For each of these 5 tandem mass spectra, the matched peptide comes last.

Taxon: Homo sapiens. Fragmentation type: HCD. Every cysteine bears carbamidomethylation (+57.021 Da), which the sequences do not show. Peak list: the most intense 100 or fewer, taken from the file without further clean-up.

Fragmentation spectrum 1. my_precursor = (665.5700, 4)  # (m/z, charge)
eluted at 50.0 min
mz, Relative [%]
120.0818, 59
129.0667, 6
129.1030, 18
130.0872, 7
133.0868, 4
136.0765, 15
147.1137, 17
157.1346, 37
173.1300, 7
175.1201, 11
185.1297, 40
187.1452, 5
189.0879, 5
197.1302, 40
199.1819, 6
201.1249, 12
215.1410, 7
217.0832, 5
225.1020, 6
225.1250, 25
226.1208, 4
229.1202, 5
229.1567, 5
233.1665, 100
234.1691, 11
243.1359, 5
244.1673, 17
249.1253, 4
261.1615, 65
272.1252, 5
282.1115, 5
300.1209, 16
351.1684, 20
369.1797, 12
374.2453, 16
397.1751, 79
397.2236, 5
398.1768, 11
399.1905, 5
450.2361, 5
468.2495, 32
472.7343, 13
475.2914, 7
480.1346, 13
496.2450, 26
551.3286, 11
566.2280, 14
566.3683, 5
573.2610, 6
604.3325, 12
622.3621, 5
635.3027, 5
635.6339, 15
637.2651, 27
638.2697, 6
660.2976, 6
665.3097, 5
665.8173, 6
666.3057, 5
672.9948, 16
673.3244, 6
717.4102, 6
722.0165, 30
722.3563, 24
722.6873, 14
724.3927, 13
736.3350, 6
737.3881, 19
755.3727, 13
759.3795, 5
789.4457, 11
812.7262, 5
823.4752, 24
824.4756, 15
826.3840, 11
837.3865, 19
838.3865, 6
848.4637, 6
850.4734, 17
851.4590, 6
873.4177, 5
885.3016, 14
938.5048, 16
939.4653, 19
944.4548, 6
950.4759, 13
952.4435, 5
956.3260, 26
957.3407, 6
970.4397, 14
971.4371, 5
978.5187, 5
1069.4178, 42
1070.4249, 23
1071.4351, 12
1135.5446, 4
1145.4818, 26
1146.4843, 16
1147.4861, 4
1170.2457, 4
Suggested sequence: (pyro)-QIGDVFISHSQEETQEMLEEAKK, confident, 99%
Calculated mass: 2658.2483 Da
Identified fragments: imm F at 120.08, y1-H2O at 129.10, y1-NH3 at 130.09, y1 at 147.11, a2 at 197.13, b2 at 225.13, int. GDV at 272.13, a4 at 369.18, b4 at 397.18, b4+i at 398.18, a5 at 468.25, y4 at 475.29, b5 at 496.25, y5 at 604.33, y16^3 at 635.30, y17^3 at 672.99, y17^3+i at 673.32, y6 at 717.41, y18^3 at 722.02, y18^3+i at 722.36, y18^3+2i at 722.69, y7 at 848.46, y16^2 at 952.44

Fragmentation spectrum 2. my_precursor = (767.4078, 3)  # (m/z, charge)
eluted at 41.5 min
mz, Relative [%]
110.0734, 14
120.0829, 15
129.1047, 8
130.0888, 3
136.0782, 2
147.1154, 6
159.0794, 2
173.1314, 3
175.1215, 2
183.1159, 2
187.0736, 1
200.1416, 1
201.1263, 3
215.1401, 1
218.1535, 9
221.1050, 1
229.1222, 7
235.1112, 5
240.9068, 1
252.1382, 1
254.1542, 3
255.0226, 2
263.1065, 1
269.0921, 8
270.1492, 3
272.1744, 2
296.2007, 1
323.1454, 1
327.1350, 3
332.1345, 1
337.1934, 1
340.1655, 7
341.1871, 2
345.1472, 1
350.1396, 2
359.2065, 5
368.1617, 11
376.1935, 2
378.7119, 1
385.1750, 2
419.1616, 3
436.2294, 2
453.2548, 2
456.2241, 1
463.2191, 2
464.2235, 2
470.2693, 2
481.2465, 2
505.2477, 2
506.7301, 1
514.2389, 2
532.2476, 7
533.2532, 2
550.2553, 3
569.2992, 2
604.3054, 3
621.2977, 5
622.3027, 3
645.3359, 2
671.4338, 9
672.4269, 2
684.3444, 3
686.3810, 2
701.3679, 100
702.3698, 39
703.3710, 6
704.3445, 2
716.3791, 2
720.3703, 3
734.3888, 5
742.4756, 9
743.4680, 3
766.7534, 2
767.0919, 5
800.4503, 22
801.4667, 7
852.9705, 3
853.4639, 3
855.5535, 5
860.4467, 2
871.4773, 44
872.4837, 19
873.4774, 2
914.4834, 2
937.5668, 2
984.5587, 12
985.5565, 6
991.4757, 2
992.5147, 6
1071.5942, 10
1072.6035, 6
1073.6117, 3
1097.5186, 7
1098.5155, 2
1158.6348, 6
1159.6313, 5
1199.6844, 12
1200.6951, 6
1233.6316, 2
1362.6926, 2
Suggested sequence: (ac)-FPNLPRIDFSSIAVPGTSSPR, fairly confident, 90%
Calculated mass: 2299.1961 Da
Identified fragments: imm F at 120.08, int. GT at 159.08, int. SI-CO at 173.13, y1 at 175.12, int. SI-H2O at 183.12, int. SI at 201.13, int. ID at 229.12, int. FS at 235.11, int. VPG at 254.15, int. DF at 263.11, y2 at 272.17, int. DFS at 350.14, y3 at 359.21, int. IDF at 376.19, y6 at 604.31, y7-NH3 at 684.34, y7 at 701.37, y7+i at 702.37, y7+2i at 703.37, int. PRIDFS at 716.38, y8 at 800.45, y9 at 871.48, y9+i at 872.48, y10 at 984.56, y10+i at 985.56, y11 at 1071.59, y11+i at 1072.60, y11+2i at 1073.61, y12 at 1158.63, y12+i at 1159.63

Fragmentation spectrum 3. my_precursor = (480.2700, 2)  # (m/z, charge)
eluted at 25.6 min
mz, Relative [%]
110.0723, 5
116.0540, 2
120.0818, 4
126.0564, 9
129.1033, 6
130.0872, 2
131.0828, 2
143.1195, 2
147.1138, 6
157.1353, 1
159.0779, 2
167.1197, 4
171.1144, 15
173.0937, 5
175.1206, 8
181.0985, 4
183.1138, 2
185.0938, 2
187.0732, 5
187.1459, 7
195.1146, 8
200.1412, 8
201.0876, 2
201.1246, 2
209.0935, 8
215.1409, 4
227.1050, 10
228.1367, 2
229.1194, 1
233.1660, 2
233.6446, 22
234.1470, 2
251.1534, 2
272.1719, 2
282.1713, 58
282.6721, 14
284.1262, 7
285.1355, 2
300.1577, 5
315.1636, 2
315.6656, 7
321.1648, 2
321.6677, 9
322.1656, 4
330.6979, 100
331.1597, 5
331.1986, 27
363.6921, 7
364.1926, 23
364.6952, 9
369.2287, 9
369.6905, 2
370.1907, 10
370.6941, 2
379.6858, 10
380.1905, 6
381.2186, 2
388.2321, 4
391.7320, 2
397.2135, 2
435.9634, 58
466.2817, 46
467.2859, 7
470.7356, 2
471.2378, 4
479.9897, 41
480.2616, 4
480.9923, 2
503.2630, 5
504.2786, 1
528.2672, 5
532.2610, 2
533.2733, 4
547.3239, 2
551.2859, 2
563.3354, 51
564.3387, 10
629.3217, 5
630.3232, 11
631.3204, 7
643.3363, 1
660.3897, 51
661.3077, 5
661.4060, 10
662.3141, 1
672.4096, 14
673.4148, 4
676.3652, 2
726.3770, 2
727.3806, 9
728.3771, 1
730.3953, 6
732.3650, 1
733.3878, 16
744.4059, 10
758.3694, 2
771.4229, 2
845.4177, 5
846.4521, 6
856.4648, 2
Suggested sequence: LGEPPPPPR, confident, 99%
Calculated mass: 958.5236 Da
Identified fragments: a2 at 143.12, int. GE-CO at 159.08, int. PP-CO at 167.12, b2 at 171.11, y1 at 175.12, int. GE at 187.07, int. PP at 195.11, int. EP-H2O at 209.09, int. EP at 227.11, y4^2 at 233.64, y4^2+i at 234.15, y2 at 272.17, y5^2 at 282.17, y5^2+i at 282.67, int. GEP at 284.13, b3 at 300.16, y6^2 at 330.70, y6^2+i at 331.20, y3 at 369.23, b4 at 397.21, y4 at 466.28, y4+i at 467.29, y5 at 563.34, y5+i at 564.34, y6 at 660.39, y7-H2O at 771.42, y8 at 846.45

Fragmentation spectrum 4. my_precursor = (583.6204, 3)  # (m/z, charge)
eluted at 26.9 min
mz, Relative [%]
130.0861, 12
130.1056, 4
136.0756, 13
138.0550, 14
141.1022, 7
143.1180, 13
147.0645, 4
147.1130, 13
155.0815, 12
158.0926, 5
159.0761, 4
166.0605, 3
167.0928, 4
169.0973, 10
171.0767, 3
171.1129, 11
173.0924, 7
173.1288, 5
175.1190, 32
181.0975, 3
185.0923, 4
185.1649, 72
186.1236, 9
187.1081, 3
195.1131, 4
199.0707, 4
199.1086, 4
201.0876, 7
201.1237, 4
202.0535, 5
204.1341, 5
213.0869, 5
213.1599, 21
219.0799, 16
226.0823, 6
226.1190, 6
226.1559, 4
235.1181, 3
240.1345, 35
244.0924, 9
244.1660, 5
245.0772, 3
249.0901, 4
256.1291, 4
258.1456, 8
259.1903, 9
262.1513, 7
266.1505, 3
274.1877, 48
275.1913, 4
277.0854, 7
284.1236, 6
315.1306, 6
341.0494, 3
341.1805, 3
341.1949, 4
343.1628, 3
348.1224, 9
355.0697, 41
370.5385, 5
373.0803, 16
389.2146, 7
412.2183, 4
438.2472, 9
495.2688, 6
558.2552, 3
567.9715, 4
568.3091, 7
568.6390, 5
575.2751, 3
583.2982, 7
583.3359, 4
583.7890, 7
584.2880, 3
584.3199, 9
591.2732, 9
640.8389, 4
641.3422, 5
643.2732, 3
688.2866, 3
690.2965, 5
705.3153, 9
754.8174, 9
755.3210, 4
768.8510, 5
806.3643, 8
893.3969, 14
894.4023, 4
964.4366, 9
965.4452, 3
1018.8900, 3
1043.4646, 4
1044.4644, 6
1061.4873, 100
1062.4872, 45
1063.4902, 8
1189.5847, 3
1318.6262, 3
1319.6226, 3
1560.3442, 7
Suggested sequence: LVAM(ox)EKPASTNSDDVR, confident, 99%
Calculated mass: 1747.8411 Da
Identified fragments: int. PA-CO at 141.10, int. VA-CO at 143.12, y1-NH3 at 158.09, int. AS at 159.08, int. PA at 169.10, int. VA at 171.11, y1 at 175.12, a2 at 185.16, y3^2 at 195.11, b2 at 213.16, int. AM(ox) at 219.08, int. KP at 226.16, int. EK-H2O at 240.13, int. M(ox)E-CO at 249.09, int. PAS at 256.13, int. EK at 258.15, y2 at 274.19, y2+i at 275.19, int. M(ox)E at 277.09, int. AM(ox)E at 348.12, y3 at 389.21, int. PASTNS at 558.26, y5 at 591.27, y6-NH3 at 688.29, y6 at 705.32, y14^2 at 768.85, y7 at 806.36, y8 at 893.40, y8+i at 894.40, y9 at 964.44, y9+i at 965.45, y10-NH3 at 1044.46, y10 at 1061.49, y10+i at 1062.49, y10+2i at 1063.49, y11 at 1189.58, y12 at 1318.63, y12+i at 1319.62

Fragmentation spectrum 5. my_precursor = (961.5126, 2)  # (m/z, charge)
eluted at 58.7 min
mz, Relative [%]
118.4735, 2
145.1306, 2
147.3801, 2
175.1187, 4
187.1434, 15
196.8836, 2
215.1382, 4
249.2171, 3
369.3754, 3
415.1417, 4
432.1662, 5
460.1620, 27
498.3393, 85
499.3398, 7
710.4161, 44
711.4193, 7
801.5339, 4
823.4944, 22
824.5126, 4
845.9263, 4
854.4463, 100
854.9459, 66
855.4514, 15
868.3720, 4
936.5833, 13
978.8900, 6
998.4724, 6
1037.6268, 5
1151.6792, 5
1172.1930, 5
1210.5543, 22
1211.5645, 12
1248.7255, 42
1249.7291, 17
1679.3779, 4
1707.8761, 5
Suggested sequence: (ac)-IPCFNPNTLLPDPLLR, confident, 99%
Calculated mass: 1921.0132 Da
Identified fragments: y1 at 175.12, int. TL-CO at 187.14, int. TL at 215.14, y4 at 498.34, y4+i at 499.34, y6 at 710.42, y6+i at 711.42, y7 at 823.49, b7-NH3 at 868.37, y8 at 936.58, y9 at 1037.63, y10 at 1151.68, y11 at 1248.73, y11+i at 1249.73